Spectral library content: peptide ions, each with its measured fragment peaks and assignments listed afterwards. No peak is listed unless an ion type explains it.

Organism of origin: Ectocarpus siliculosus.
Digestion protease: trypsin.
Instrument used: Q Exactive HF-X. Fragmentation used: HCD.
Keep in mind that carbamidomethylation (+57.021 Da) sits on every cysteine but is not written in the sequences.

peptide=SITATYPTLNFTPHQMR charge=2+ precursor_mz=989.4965
1606.790 <8.7> (y(13) 13C)
1605.784 <8.0> (y(13))
1504.738 <15.1> (y(12))
1341.675 <100.0> (y(11))
1324.654 <6.9> (y(11)-NH3)
1244.620 <6.5> (y(10))
1143.572 <5.7> (y(9))
1030.488 <17.3> (y(8))
916.445 <9.2> (y(7))
769.377 <11.5> (y(6))
752.872 <7.7> (y(12) 2+)
671.340 <17.1> (y(11) 2+)
668.329 <29.9> (y(5))
619.309 <7.7> (b(6)-H2O)
474.255 <8.3> (b(5))
456.245 <19.1> (b(5)-H2O)
434.217 <4.0> (y(3))
373.208 <6.1> (b(4))
355.197 <14.3> (b(4)-H2O)
306.159 <4.4> (y(2))
302.171 <12.0> (b(3))
284.160 <13.8> (b(3)-H2O)
274.140 <7.3> (internal TAT)
256.129 <15.6> (internal TAT-H2O)
201.123 <11.3> (b(2))
175.119 <5.9> (y(1))
173.129 <13.6> (a(2))
173.092 <5.4> (internal TA)
136.076 <5.3> (Imm-Y)
Confidence in the match: high

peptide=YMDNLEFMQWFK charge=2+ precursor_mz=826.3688
1357.626 <35.7> (y(10))
1242.586 <13.2> (y(9))
1128.548 <12.8> (y(8))
1015.472 <50.2> (y(7))
886.427 <43.6> (y(6))
739.353 <23.3> (y(5))
608.323 <17.1> (y(4))
591.289 <12.9> (y(4)-NH3)
480.261 <35.4> (y(3))
410.140 <16.6> (b(3))
343.160 <14.0> (internal DNL)
295.110 <20.2> (b(2))
294.182 <26.4> (y(2))
267.116 <85.5> (a(2))
230.078 <19.1> (internal DN)
228.135 <16.3> (internal NL)
159.092 <11.6> (Imm-W)
147.113 <34.0> (y(1))
136.076 <100.0> (Imm-Y)
130.086 <12.3> (y(1)-NH3)
129.103 <35.6> (y(1)-H2O)
120.081 <70.9> (Imm-F)
Confidence in the match: high

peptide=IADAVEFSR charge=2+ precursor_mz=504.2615
894.430 <14.1> (y(8))
823.393 <26.1> (y(7))
708.367 <11.2> (y(6))
637.330 <10.7> (y(5))
538.262 <11.7> (y(4))
409.218 <5.7> (y(3))
300.155 <9.1> (b(3))
258.108 <3.6> (internal ADA)
185.128 <17.4> (b(2))
175.119 <7.4> (y(1))
157.134 <27.1> (a(2))
120.081 <14.1> (Imm-F)
102.055 <3.9> (Imm-E)
86.097 <100.0> (Imm-L/I)
84.045 <3.5> (Imm-E-H2O)
72.081 <14.8> (Imm-V)
Confidence in the match: high